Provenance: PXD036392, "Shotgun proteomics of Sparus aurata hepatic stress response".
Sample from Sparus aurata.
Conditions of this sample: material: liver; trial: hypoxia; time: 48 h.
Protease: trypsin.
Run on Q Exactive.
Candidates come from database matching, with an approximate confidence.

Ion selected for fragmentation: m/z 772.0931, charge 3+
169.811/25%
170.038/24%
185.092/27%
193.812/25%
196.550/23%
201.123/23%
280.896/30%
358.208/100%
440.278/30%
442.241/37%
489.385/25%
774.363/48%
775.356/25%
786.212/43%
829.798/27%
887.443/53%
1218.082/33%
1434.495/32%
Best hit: LSVLSPHPIAPTLTLDSVDPNK (weak, 60%)
Neutral mass: 2313.257 Da
Ions assigned:
201.12	b(2)
358.21	y(3)
774.36	y(7)
887.44	y(8)